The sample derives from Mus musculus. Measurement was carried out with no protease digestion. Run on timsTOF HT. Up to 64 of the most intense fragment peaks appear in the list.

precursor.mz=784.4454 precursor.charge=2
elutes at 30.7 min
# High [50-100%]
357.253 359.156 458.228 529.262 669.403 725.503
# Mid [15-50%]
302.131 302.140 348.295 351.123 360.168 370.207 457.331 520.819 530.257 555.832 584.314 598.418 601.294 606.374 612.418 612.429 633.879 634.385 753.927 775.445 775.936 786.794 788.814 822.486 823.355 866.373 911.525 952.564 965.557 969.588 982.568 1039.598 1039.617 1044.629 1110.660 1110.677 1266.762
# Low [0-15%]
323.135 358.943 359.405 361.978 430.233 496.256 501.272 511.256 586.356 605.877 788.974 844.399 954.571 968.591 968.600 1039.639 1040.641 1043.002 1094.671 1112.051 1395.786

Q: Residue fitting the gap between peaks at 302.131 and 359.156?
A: The residue mass of glycine (G) is 57.021, which matches the gap of 57.025.

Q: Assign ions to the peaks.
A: 357.25 [y3], 612.42 [y5], 725.50 [y6], 968.59 [y8], 1039.62 [y9], 1110.66 [y10], 555.83 [y10²⁺], 1266.76 [y12], 633.88 [y12²⁺], 669.40 [y13²⁺], 302.13 [b3], 359.16 [b4], 458.23 [b5], 529.26 [b6], 511.26 [b6-H2O], 430.23 [a5], 775.45 [p-H2O²⁺], 775.94 [p-NH3²⁺], 370.21 [internal VAAQ], 634.39 [y12²⁺ isotope]

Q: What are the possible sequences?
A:
* (+42.01)-STAGVAAQDIRVPLK (0.99)

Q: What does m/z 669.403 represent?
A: The signal at m/z 669.403 corresponds to y13²⁺, namely the last 13 residues (AGVAAQDIRVPLK), charge 2+.

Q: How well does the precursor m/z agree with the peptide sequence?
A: By calculation the m/z is 784.4438, which means an error of +2.1 ppm.

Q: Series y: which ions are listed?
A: y3, y5, y6, y8, y9, y10, y12 and y13.